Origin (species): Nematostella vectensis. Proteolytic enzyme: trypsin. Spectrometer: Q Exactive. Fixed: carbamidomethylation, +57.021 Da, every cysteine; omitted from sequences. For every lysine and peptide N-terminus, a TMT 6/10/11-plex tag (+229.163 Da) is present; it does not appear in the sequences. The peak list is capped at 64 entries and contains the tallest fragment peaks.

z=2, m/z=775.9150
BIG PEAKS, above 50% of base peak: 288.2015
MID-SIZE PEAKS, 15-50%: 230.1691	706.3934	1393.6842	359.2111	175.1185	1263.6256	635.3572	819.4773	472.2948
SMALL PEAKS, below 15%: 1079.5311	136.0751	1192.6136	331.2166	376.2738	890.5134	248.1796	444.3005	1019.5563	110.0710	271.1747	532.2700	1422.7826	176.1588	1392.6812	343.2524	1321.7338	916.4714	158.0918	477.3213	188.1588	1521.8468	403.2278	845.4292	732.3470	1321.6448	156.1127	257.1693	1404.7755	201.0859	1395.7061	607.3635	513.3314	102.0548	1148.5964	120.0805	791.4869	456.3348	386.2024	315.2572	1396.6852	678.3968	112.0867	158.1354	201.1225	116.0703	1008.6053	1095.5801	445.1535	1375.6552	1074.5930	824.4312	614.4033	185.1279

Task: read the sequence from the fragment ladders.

Converting the precursor at m/z 775.9150 (2+) to neutral mass gives 1549.815 Da.

y series, read from the C-terminus, beginning at water plus a proton (19.018):
y1 175.1185: +156.1007 = R
y2 288.2015: +113.0830 = L/I
y3 403.2278: +115.0263 = D
y4 532.2700: +129.0422 = E
y6 732.3470: +200.0770 = possibly A + E (order not shown)
y7 845.4292: +113.0822 = L/I
y8 916.4714: +71.0422 = A
y9 1079.5311: +163.0597 = Y
y10 1192.6136: +113.0825 = L/I
From the end of the y ladder to the whole peptide (MH+): 358.21 = E with the terminal +229.16

b series from the N-terminal end, starting value H+ (1.007):
b1 359.2111: +358.2038 = E with the terminal +229.16
b2 472.2948: +113.0837 = L/I
b3 635.3572: +163.0624 = Y
b4 706.3934: +71.0362 = A
b5 819.4773: +113.0839 = L/I
b6 890.5134: +71.0361 = A
b7 1019.5563: +129.0429 = E
b8 1148.5964: +129.0401 = E
b9 1263.6256: +115.0292 = D
Taking water and the last b ion from MH+ leaves 269.19 = possibly L/I + R (order not shown)

The matching peptide is EIYAIAEEDLR; 1549.819 Da is its calculated mass. Telling L from I takes more than these masses.

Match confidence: 0.99
Identified fragments:
102.05: E immonium
112.09: R-NH3 immonium
136.08: Y immonium
158.09: y1-NH3
175.12: y1
185.13: int. AI
201.09: int. AE
230.17: tag ion
271.17: y2-NH3
288.20: y2
331.22: a1
359.21: b1
386.20: y3-NH3
403.23: y3
444.30: a2
445.15: int. AEED
472.29: b2
532.27: y4
607.36: a3
635.36: b3
678.40: a4
706.39: b4
732.35: y6
791.49: a5
819.48: b5
845.43: y7
890.51: b6
916.47: y8
1019.56: b7
1079.53: y9
1148.60: b8
1192.61: y10
1263.63: b9